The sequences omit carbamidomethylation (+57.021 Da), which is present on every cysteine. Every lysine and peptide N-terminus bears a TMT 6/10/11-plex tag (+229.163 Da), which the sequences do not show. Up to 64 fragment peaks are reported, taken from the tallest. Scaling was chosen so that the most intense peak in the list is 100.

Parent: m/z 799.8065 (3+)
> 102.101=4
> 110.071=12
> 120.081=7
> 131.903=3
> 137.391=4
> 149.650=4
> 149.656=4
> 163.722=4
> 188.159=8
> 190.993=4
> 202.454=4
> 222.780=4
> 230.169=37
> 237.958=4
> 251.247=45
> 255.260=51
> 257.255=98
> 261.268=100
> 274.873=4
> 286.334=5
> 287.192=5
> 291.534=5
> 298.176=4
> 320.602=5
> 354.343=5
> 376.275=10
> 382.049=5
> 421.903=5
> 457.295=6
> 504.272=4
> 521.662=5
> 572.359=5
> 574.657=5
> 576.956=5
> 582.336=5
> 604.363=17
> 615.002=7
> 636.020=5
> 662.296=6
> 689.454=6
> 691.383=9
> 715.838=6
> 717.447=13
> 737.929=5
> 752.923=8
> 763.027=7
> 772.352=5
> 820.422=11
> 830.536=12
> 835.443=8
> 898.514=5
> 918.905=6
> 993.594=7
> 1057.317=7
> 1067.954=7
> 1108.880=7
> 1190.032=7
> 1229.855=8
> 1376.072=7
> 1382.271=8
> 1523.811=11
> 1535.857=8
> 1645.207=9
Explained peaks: 376.28 y1 | 691.38 y4 | 820.42 y5 | 287.19 b1 | 457.30 b3 | 604.36 b4 | 717.45 b5 | 830.54 b6 | 993.59 b7 | 689.45 a5 | 120.08 imm(F) | 230.17 tag ion
Sequence: GIGFILYNLKEDAEK
ID confidence: good
Mods: only the fixed ones
Molecular formula: C103[13C]12H184N21[15N]3O30
Precursor mass error: +2.2 ppm
Bond coverage: 9 of 14
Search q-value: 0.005
Observed mass: 2396.398 Da
Residues whose order the peaks leave open: I2-G3, N8-K10, D12-E14

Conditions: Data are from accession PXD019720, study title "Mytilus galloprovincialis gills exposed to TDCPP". Sample origin: Mytilus galloprovincialis. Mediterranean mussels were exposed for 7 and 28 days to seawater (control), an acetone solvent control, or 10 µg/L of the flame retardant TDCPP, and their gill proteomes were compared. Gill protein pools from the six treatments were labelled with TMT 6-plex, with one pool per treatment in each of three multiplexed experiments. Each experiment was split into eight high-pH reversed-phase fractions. Sample conditions: run type: fraction series; material: gills; mixed conditions: control, solvent control (acetone) and TDCPP 10 µg/L at 7 and 28 days; extract: high pH reversed-phase peptide fraction; fraction: fraction 7. The peptides result from digestion with trypsin. Source instrument: LTQ Orbitrap Elite.